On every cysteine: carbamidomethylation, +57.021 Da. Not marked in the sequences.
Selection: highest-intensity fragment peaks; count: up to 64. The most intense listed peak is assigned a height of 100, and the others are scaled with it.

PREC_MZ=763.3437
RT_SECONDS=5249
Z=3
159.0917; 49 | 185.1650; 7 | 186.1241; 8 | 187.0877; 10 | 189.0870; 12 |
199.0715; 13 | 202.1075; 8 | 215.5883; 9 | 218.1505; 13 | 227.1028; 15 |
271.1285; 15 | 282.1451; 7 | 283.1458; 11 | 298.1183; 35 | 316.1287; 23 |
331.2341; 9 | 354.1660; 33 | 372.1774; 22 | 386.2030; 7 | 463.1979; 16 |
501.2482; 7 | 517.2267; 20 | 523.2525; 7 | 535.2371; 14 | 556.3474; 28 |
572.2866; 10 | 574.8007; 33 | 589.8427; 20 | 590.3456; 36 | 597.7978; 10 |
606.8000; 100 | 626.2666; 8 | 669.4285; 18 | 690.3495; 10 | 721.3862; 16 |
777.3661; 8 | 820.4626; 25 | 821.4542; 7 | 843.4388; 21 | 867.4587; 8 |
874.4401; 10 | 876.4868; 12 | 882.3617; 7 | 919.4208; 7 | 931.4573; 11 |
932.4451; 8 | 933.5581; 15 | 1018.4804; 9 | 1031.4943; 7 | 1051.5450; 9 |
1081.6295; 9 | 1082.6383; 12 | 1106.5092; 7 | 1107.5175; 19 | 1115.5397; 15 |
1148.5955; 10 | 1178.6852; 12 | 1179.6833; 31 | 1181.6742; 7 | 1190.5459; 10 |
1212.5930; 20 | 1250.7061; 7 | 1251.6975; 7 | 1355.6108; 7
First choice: (ac)-SWFGNSEPEPPSGPSPM(ox)DLAK
Estimated confidence: firm, 99%
PTMs: acetylation on the N-terminus and oxidation on M17 | Molecular formula: C101H146N24O35S | Precursor mass error: -0.5 ppm | Share of listed intensity explained: 40% | Backbone bonds with an ion: 10 of 20 | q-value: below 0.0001 | Protein match: Mitochondrial import inner membrane translocase subunit (Tim10, D8LMX7) | Position in protein: 2-22 | Order not fixed by the main ion series: S1-W2, G4-E9, P14-S15, P16-D18, A20-K21
Peak identities:
y12++: 606.8000
Imm-W: 159.0917
b2-H2O: 298.1183
y12-CH4SO++: 574.8007
b2: 316.1287
y12: 1212.5930
b3: 463.1979
y11: 1115.5397
y2: 218.1505
y9: 931.4573
y6: 690.3495
y8: 874.4401
y12-H2O++: 597.7978
y12-CH4SO: 1148.5955
y11-CH4SO: 1051.5450
y10: 1018.4804
y3: 331.2341
y9-CH4SO: 867.4587
int. PPS: 282.1451
int. PPSGPS: 523.2525

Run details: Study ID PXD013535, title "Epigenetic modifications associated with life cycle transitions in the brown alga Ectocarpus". Sample origin: Ectocarpus siliculosus. The sample: strain: Ec32; material: histones from isolated nuclei; extract: acid-extracted histones, SDS-PAGE gel band, protease digest. Digestion enzyme: trypsin. For these measurements the instrument was Q Exactive HF-X and fragmentation was done by HCD.